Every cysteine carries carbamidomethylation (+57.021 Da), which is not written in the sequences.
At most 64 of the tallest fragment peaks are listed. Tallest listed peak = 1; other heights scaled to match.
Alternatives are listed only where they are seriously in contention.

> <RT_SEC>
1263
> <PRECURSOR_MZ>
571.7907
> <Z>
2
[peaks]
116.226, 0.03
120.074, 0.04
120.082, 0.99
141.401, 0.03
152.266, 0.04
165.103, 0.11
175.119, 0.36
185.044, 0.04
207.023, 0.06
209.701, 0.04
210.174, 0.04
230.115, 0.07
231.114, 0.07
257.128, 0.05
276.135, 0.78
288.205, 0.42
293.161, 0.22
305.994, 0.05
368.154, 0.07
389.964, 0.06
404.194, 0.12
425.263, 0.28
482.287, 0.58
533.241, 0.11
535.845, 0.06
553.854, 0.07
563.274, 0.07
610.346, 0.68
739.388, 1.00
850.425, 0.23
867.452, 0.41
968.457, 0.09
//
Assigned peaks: 175.119 is y1 +R | 288.205 is y2 +L | 425.263 is y3 +H | 482.287 is y4 +G | 610.346 is y5 +Q | 739.388 is y6 +E | 867.452 is y7 +Q | 276.135 is b3 +GAF | 404.194 is b4 +Q | 533.241 is b5 +E | 968.457 is b9 | 850.425 is y7-17 | 563.274 is parent-17^2+ | 120.082 is imm. F
Likeliest peptide: GAFQEQGHLR
Est. probability: 0.99
Precursor mass error: +3.5 ppm
Protein match: Transforming growth factor beta activator LRRC33 (NRROS, Q86YC3)
Protein positions: 99-108
Precursor neutral mass: 1141.567 Da
Residues whose order the peaks leave open: G1-F3

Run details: The sample is from Homo sapiens. Proteins were digested with trypsin. How were the ions fragmented? By HCD.